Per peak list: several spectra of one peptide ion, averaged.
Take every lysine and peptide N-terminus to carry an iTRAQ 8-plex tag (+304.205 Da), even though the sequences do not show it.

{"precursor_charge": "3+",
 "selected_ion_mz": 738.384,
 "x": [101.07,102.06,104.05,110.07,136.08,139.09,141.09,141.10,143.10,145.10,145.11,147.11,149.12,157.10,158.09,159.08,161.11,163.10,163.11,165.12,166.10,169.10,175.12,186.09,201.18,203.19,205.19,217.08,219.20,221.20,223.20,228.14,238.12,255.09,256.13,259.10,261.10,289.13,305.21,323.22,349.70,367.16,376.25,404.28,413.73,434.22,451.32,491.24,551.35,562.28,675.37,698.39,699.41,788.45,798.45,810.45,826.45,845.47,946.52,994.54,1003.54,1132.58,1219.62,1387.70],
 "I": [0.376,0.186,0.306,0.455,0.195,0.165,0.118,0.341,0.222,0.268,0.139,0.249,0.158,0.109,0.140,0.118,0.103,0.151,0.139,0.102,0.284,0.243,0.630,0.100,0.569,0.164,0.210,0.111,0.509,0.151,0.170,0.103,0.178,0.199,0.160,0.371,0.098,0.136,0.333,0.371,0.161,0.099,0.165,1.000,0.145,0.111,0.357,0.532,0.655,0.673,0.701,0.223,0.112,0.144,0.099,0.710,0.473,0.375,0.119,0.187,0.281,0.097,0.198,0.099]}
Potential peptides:
1) VFM[Oxidation]QPASEGTGIIAGGAMR	0.99
Mods: oxidation on M3 | Molecular formula: C88[13C]7H157N26[15N]O29S2 | Matched intensity: 55% | Species: Escherichia coli | Residues whose order the peaks leave open: P5-A6, G16-M18
Peak annotations: 101.07 Q immonium, 102.06 E immonium, 104.05 M immonium, 141.10 int. PA-CO, 158.09 y1-NH3, 159.08 int. AS, 169.10 int. PA, 175.12 y1, 186.09 int. AGG, 217.08 int. SE, 238.12 int. PAS-H2O, 256.13 int. PAS, 289.13 y2-NH3, 305.21 cleaved tag, 404.28 b1, 434.22 y4, 491.24 y5, 551.35 b2, 562.28 y6, 675.37 y7, 698.39 b3, 788.45 y8, 798.45 a4, 826.45 b4, 845.47 y9, 946.52 y10, 994.54 b6, 1003.54 y11, 1132.58 y12, 1219.62 y13, 1387.70 y15

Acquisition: The sample was obtained from Escherichia coli. The peptide ions were fragmented by HCD.